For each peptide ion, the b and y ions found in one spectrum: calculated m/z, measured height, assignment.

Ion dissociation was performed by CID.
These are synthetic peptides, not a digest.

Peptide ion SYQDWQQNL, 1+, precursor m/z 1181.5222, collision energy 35
374.203	2	y3
379.161	2	b3
494.188	11	b4
502.262	33	y4
680.267	39	b5
688.341	18	y5
803.368	19	y6
808.326	74	b6
931.427	33	y7
936.385	95	b7
1050.427	100	b8
1094.490	3	y8

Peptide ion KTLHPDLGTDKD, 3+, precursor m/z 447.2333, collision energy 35
240.650	2	b4^2
262.140	5	y2
346.690	7	b6^2
377.167	2	y3
382.177	2	y7^2
403.232	15	b7^2
430.703	100	y8^2
478.214	2	y4
480.293	29	b4
482.267	3	b9^2
499.233	8	y9^2
535.236	12	y5
539.780	11	b10^2
555.775	6	y10^2
577.346	1	b5
603.828	3	b11^2
606.299	48	y11^2
648.320	13	y6
692.373	1	b6
763.347	3	y7
860.400	7	y8

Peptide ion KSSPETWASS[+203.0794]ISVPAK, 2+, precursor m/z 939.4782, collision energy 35
303.166	3	b3
315.203	100	y3
414.271	11	y4
444.217	51	b8^2
501.303	15	y5
529.262	8	b5
614.387	7	y6
630.309	5	b6
675.351	2	y11^2
739.872	2	y12^2
788.399	21	y13^2
816.389	20	b7
830.907	2	b14^2
831.915	2	y14^2
866.425	1	b15^2
875.431	1	y15^2
887.426	16	b8
904.499	7	y7
974.458	4	b9
991.531	15	y8
1062.568	24	y9
1248.647	10	y10
1349.695	13	y11
1377.653	2	b11
1464.685	3	b12
1478.737	1	y12
1563.754	30	b13
1575.790	19	y13
1662.822	5	y14
1731.844	3	b15
1749.854	8	y15

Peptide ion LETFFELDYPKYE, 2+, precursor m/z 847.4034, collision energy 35
243.134	1	b2
311.124	11	y2
344.182	4	b3
439.219	10	y3
491.250	3	b4
536.271	100	y4
602.282	2	y9^2
638.318	7	b5
692.345	2	b11^2
699.335	53	y5
726.340	7	y11^2
767.361	12	b6
773.877	26	b12^2
790.861	2	y12^2
814.362	39	y6
880.445	13	b7
927.446	25	y7
995.472	36	b8
1056.488	28	y8
1158.535	67	b9
1203.557	26	y9
1255.588	4	b10
1350.625	10	y10
1383.683	17	b11
1451.673	18	y11
1546.746	4	b12

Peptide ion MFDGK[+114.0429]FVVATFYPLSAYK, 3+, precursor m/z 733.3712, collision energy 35
279.116	4	b2
310.176	3	y2
339.695	4	y6^2
347.155	1	b5^2
381.213	4	y3
394.143	6	b3
421.226	5	y7^2
451.165	1	b4
468.245	5	y4
470.223	6	b7^2
494.761	3	y8^2
519.758	9	b8^2
545.284	11	y9^2
555.276	12	b9^2
581.329	7	y5
605.800	15	b10^2
630.337	9	y11^2
678.382	72	y6
679.334	56	b11^2
693.302	14	b5
753.406	2	y13^2
760.866	11	b12^2
809.392	3	b13^2
840.371	8	b6
841.445	100	y7
865.934	6	b14^2
902.985	4	y15^2
909.450	5	b15^2
939.439	16	b7
944.969	5	b16^2
960.499	20	y16^2
988.514	36	y8
1026.500	9	b17^2
1034.033	8	y17^2
1038.508	15	b8
1089.562	23	y9
1109.545	7	b9
1160.599	8	y10
1210.593	4	b10
1259.667	3	y11
1357.661	2	b11
1358.735	1	y12

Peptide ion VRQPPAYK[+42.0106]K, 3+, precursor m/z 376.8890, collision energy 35
128.592	16	b2^2
147.113	5	y1
192.621	4	b3^2
240.644	48	y3^2
256.177	11	b2
276.163	4	y4^2
289.674	46	b5^2
317.218	12	y2
324.689	100	y5^2
384.235	83	b3
406.724	7	b7^2
437.245	7	y7^2
480.282	99	y3
481.288	30	b4
491.777	11	b8^2
515.296	31	y8^2
551.319	73	y4
648.372	66	y5
649.378	20	b6
812.441	1	b7

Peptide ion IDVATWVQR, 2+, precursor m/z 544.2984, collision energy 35
175.119	15	y1
229.118	27	b2
303.178	30	y2
328.187	38	b3
345.190	2	y5^2
380.709	7	y6^2
399.224	34	b4
402.246	42	y3
430.243	27	y7^2
487.756	8	y8^2
500.271	28	b5
588.325	65	y4
686.351	19	b6
689.373	100	y5
760.410	85	y6
785.419	13	b7
859.478	55	y7
913.478	18	b8
974.505	5	y8

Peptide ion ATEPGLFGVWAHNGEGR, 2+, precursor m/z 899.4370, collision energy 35
418.204	2	y4
532.247	6	y5
569.293	2	b6
615.294	2	y11^2
669.306	11	y6
671.836	2	y12^2
700.347	2	y13^2
716.361	3	b7
740.343	19	y7
748.873	100	y14^2
773.383	1	b8
813.395	6	y15^2
872.451	5	b9
926.423	25	y8
1025.491	3	y9
1058.531	3	b10
1082.513	20	y10
1129.568	3	b11
1229.581	14	y11
1266.627	5	b12
1342.665	1	y12
1380.670	2	b13
1496.739	4	y14
1566.734	2	b15

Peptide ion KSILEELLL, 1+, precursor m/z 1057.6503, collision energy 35
442.302	2	b4
571.345	5	b5
700.388	8	b6
813.472	36	b7
926.556	100	b8

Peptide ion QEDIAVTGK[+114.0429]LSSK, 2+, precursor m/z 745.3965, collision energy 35
234.145	2	y2
258.108	4	b2
321.177	11	y3
373.135	5	b3
417.738	2	y7^2
434.261	10	y4
467.272	1	y8^2
486.219	10	b4
502.790	4	y9^2
528.770	3	b9^2
557.257	8	b5
559.332	6	y10^2
585.312	2	b10^2
616.846	6	y11^2
628.828	6	b11^2
656.325	13	b6
672.344	2	b12^2
676.399	5	y5
681.367	8	y12^2
733.420	36	y6
757.373	3	b7
814.394	1	b8
834.468	100	y7
933.536	46	y8
1004.573	49	y9
1056.532	5	b9
1117.658	7	y10
1169.616	6	b10
1232.684	11	y11
1256.648	1	b11
1343.680	2	b12

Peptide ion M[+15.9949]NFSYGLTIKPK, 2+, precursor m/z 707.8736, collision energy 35
244.166	32	y2
262.086	17	b2
372.261	28	y3
409.154	40	b3
460.284	1	y8^2
485.345	9	y4
496.186	8	b4
503.800	3	y9^2
577.334	12	y10^2
586.392	40	y5
634.356	8	y11^2
659.249	10	b5
699.476	54	y6
716.271	2	b6
756.498	76	y7
829.355	12	b7
919.561	51	y8
930.403	8	b8
1006.593	100	y9
1043.487	16	b9
1153.662	38	y10
1171.582	11	b10
1267.704	4	y11
1268.634	3	b11